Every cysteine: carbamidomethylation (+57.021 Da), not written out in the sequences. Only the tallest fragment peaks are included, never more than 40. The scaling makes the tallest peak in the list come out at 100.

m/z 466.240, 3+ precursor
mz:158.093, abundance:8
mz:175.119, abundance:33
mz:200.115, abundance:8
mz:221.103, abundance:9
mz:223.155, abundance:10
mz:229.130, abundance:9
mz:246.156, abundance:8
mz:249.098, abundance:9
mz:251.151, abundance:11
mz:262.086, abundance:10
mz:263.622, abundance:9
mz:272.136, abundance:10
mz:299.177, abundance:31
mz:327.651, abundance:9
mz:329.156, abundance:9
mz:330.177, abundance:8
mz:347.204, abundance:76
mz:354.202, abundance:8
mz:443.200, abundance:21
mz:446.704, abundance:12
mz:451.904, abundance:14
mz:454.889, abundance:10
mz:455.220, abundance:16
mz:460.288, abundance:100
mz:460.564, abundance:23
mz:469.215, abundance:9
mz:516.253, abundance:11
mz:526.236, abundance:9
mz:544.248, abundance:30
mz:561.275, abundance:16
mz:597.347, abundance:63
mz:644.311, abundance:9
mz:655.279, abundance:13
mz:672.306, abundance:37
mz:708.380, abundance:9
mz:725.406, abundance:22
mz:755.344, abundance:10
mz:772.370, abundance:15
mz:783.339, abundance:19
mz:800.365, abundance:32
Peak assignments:
ion	m/z
y1 +R	175.119
y2 +A	246.156
y3 +T	347.204
y4 +I	460.288
y5 +H	597.347
y5 2+	299.177
y6 +Q	725.406
b1 +(+43.01)-R	200.115
b2 +E	329.156
b3 +N	443.200
b4 +T	544.248
b5 +Q	672.306
b6 +Q	800.365
b7 2+ +H	469.215
y1-NH3	158.093
y2-NH3	229.130
y3-NH3	330.177
y6-NH3	708.380
y6-H2O 2+	354.202
b4-H2O	526.236
b4-H2O 2+	263.622
b5-NH3	655.279
b5-H2O 2+	327.651
b6-NH3	783.339
a4	516.253
a5	644.311
a6	772.370
precursor-NH3 3+	460.564
int HI-CO	223.155
int HI	251.151
Leading candidate: (+43.01)-RENTQQHITAR
Posterior probability: 99%
Competing matches: n/a
Mods: carbamylation on the N-terminus | Molecular formula: C55H93N23O20 | Theoretical neutral mass: 1395.6967 Da | Source protein: Cathepsin G (CTSG, P08311) | Residues: 82-92

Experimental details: Organism of origin: Homo sapiens. Sample details: clinical group: histologically normal; time: adult; material: CD4+ T cells; extract: basic reversed-phase peptide fractionation; method: basic reversed-phase fractionation, LTQ Orbitrap Elite; fraction: 05. Protease used: trypsin. The method of fragmentation was HCD.